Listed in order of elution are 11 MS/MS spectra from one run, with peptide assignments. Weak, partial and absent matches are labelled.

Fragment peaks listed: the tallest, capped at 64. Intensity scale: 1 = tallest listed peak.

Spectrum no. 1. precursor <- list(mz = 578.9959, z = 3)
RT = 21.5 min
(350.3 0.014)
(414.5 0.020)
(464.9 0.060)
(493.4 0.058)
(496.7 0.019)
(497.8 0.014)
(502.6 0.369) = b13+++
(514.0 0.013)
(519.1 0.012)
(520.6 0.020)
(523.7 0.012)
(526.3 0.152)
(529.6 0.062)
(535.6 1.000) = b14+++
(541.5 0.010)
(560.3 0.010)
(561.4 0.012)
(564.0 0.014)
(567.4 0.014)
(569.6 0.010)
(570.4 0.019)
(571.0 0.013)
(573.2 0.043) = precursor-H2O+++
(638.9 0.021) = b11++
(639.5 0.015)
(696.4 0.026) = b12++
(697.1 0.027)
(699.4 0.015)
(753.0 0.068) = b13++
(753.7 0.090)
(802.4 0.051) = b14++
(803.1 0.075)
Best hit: RDAKLDKAQIHDLVL
Match confidence: 0.90

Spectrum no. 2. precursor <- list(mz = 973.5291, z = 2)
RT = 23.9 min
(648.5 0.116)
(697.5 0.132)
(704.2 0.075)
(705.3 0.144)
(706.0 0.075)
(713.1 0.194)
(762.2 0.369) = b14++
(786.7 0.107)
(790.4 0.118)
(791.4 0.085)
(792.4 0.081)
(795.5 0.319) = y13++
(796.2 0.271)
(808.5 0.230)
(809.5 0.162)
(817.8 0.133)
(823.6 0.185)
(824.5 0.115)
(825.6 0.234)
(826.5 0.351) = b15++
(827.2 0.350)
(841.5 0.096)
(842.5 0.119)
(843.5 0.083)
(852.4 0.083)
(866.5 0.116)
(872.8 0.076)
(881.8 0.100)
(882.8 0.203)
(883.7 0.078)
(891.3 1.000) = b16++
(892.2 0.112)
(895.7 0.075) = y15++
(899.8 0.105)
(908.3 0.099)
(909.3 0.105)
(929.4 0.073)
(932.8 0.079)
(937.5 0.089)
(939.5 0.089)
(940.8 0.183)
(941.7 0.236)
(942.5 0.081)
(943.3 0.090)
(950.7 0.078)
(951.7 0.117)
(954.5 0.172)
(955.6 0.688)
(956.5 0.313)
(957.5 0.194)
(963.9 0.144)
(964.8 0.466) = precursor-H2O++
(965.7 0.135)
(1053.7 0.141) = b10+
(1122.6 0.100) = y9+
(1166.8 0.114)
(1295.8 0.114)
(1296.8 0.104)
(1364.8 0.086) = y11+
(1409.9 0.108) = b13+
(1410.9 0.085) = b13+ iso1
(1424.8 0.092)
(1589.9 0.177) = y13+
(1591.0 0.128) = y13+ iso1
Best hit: VGSIPKNKTKENILEEF
Match confidence: 0.99

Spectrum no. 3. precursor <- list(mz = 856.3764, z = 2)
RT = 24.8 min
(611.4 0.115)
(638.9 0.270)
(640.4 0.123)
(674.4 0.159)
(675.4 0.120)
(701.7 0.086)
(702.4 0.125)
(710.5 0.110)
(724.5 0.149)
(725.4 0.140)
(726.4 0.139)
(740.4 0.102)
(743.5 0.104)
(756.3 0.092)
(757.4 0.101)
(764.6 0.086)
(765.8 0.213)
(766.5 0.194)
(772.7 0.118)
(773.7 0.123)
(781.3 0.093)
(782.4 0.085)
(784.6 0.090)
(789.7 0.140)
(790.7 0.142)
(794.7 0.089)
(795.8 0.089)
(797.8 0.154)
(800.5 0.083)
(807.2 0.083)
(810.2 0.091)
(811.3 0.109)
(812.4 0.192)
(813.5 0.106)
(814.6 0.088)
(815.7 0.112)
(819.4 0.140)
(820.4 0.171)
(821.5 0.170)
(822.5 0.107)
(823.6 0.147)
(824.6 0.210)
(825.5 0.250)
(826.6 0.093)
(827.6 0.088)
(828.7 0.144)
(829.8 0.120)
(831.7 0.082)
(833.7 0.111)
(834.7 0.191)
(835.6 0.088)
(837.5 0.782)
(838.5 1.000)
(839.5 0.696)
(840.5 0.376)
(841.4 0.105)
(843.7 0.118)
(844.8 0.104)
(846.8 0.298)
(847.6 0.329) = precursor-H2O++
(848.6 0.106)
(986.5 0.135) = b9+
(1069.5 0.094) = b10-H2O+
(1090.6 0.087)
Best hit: [-17.0265]-QSSHHPTDITSLDQY
Match confidence: 0.50

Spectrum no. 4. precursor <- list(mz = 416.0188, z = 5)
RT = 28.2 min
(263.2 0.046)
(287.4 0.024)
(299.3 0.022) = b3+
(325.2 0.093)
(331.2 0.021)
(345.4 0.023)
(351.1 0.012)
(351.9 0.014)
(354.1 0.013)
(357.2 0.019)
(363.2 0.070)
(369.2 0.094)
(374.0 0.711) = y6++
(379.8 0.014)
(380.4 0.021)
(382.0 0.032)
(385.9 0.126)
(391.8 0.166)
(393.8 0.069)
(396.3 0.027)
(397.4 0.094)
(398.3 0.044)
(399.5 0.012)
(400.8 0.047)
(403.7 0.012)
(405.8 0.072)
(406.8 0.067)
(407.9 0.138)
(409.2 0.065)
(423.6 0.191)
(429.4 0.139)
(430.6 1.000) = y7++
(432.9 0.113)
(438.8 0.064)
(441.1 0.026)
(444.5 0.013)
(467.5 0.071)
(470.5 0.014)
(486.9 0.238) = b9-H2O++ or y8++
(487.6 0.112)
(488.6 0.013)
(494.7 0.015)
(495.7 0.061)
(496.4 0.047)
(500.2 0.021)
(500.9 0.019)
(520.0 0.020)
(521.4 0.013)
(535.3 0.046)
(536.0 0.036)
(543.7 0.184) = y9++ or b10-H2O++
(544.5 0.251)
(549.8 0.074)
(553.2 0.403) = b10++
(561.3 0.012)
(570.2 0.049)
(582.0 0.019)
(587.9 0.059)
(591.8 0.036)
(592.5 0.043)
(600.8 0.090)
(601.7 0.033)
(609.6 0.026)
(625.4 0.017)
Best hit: KGIDFKEDGNILGHKLEY
Match confidence: 0.90

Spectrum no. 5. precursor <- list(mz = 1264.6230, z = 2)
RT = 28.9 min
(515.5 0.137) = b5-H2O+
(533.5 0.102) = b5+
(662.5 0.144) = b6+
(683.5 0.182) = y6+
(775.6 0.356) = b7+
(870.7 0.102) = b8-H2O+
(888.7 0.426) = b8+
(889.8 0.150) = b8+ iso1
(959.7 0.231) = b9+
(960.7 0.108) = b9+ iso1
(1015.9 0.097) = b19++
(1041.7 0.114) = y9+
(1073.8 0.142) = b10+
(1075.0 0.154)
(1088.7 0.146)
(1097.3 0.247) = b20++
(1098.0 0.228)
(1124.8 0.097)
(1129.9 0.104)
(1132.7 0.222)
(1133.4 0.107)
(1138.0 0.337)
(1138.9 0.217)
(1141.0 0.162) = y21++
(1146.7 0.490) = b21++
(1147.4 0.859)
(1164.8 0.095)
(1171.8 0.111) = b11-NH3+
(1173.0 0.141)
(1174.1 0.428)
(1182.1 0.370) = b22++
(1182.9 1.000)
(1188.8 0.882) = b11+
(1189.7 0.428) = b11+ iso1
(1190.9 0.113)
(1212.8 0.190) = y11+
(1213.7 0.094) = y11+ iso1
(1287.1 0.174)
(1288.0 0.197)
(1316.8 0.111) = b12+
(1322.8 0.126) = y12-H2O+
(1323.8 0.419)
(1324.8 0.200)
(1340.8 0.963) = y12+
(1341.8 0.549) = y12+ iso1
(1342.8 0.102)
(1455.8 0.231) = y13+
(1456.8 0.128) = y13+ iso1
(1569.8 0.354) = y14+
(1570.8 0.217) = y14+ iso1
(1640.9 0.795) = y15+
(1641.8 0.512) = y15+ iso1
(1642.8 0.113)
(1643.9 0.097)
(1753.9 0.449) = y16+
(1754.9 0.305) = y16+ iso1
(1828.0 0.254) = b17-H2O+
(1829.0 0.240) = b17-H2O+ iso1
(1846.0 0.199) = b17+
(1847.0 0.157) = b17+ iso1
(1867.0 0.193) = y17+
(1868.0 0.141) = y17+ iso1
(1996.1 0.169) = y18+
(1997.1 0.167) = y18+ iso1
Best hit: [-17.0265]-QHGKVEIIANDQGNRTTPSYVAF
Match confidence: 0.99

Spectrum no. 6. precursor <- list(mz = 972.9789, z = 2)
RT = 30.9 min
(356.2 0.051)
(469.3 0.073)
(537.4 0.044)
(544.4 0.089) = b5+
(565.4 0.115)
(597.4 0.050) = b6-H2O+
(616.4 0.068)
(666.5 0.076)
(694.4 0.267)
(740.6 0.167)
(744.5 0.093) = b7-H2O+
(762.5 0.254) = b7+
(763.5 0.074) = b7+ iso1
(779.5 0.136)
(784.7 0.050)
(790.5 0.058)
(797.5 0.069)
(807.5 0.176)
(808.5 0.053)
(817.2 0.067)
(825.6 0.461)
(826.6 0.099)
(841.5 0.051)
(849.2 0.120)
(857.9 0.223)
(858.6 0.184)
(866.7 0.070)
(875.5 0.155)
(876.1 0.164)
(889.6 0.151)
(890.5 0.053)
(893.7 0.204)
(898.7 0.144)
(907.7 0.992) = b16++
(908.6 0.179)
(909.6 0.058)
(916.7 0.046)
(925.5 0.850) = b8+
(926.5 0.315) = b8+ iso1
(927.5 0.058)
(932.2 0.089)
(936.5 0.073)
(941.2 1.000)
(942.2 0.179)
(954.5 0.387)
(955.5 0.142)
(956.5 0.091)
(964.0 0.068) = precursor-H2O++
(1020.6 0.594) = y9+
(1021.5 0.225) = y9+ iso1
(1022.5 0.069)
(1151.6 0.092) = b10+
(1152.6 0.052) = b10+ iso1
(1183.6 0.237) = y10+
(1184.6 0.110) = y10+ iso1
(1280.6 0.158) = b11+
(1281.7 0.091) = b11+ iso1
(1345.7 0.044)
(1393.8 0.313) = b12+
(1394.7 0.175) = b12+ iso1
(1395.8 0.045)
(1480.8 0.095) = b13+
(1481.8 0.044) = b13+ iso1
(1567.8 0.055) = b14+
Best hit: KGETKAFYPEEISSM[+15.9949]VL
Match confidence: 0.99

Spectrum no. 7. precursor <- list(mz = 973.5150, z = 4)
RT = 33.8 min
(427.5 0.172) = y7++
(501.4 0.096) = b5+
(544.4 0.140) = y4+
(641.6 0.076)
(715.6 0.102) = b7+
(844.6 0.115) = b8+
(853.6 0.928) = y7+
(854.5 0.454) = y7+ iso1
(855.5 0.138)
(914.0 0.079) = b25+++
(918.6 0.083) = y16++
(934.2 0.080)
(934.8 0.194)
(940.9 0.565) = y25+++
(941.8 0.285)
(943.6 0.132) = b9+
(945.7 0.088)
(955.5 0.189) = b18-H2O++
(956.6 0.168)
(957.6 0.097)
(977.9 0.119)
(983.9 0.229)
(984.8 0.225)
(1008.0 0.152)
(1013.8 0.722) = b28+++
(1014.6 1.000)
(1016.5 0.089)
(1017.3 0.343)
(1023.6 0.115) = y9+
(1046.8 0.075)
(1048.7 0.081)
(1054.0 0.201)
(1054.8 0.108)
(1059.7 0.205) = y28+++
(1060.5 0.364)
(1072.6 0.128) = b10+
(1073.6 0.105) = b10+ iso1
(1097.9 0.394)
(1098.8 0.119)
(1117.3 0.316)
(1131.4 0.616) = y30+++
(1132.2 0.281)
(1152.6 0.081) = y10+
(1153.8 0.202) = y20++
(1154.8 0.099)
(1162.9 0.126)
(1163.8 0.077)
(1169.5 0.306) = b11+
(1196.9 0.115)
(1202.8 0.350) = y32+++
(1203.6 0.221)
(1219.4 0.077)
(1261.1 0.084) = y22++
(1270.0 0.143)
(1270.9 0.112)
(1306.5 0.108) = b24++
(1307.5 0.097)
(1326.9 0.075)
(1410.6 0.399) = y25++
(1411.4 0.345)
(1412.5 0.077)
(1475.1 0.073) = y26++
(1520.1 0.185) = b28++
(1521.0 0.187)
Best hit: TGKTITLEVEPSDTIENVKAKIQDKEGIPPDQQRL
Match confidence: 0.90

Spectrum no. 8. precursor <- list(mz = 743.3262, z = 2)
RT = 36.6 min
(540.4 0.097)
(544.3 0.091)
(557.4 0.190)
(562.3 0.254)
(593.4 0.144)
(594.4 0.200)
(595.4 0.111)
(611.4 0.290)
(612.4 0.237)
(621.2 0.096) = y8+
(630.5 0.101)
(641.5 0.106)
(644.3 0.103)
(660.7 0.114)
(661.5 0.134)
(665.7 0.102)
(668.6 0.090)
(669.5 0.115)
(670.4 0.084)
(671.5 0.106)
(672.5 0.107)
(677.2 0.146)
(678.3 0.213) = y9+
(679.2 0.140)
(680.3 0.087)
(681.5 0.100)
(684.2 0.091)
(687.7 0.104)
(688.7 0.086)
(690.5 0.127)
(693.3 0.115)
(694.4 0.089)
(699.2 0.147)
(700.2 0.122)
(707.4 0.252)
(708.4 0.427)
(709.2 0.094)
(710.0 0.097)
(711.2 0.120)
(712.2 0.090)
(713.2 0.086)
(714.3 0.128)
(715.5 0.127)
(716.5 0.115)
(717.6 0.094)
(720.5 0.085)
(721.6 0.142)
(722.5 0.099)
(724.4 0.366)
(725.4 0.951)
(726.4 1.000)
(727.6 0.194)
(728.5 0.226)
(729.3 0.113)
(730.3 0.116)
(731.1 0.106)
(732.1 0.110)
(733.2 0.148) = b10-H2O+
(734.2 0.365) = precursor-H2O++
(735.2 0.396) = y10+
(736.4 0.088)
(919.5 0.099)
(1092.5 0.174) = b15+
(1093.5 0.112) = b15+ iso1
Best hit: GGGGFGGGGFGGGGIGGGGF
Match confidence: 0.35
Other contenders: GGGFGGGGFGGGGIGGGGFG (0.15); GGFGGGGFGGGGIGGGGFGG (0.10)

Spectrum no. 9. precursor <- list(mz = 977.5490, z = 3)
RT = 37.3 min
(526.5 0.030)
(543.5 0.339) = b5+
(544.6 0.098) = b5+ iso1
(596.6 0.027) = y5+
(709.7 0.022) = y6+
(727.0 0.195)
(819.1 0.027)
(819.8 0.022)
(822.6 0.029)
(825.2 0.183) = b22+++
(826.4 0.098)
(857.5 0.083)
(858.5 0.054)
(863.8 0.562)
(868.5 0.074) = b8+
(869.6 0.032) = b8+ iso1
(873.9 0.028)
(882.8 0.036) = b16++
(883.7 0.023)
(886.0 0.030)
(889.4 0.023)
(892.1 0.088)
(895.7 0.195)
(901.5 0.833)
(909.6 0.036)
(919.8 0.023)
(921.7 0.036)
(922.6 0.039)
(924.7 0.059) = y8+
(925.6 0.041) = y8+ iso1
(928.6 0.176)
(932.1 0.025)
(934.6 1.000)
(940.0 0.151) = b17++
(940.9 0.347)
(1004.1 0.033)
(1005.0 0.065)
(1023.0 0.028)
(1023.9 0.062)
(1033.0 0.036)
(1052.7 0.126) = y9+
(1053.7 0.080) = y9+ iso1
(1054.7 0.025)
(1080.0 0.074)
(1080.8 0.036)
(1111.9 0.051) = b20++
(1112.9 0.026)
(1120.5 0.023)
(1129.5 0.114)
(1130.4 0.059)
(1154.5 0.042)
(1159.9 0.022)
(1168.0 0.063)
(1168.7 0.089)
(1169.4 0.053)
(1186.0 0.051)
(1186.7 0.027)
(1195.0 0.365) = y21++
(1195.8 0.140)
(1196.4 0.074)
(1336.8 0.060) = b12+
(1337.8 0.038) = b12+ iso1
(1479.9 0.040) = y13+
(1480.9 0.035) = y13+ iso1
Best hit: RGTLDPVEKALRDAKLDKSQIHDIVL
Match confidence: 0.90

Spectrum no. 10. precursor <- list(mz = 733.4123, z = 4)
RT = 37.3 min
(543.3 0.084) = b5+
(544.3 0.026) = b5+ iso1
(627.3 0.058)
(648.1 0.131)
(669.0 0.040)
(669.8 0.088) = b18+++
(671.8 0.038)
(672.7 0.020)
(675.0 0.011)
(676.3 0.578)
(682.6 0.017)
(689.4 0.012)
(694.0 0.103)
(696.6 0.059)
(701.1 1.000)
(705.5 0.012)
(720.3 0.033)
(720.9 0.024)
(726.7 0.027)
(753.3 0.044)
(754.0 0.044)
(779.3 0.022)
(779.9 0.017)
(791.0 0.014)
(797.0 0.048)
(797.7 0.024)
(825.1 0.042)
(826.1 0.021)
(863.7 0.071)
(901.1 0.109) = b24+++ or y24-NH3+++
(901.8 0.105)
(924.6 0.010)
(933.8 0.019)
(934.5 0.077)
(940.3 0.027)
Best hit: RGTLDPVEKALRDAKLDKSQIHDIVL
Match confidence: 0.90

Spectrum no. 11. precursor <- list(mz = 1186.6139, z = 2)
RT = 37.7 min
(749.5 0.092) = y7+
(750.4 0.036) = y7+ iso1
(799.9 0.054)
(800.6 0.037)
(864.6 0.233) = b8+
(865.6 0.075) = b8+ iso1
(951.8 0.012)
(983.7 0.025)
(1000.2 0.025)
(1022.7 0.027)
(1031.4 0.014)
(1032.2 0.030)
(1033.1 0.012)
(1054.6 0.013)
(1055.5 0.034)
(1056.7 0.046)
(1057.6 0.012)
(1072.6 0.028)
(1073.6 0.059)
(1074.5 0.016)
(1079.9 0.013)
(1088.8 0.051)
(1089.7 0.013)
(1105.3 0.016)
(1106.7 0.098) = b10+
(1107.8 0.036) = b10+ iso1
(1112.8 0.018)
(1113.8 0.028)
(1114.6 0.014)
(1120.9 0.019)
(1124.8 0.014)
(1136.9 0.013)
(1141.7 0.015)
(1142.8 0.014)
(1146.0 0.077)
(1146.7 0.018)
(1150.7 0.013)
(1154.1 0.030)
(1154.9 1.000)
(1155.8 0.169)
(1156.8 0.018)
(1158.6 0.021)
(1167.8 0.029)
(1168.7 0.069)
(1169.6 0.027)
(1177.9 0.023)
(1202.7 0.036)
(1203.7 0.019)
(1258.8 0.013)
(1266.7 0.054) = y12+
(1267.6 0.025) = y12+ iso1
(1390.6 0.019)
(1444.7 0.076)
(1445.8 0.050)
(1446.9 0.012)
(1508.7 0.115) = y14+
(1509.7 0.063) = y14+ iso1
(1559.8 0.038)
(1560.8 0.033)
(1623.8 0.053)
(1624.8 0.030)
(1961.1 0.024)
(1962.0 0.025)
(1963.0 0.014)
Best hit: VPRAILVDLEPGTM[+15.9949]DSVRSGPF
Match confidence: 0.98

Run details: The biological material was derived from Homo sapiens. Proteins were cut into peptides with chymotrypsin. How were the spectra acquired? On Orbitrap Fusion Lumos, using CID. The fragment scans are low resolution (about ±0.5 m/z).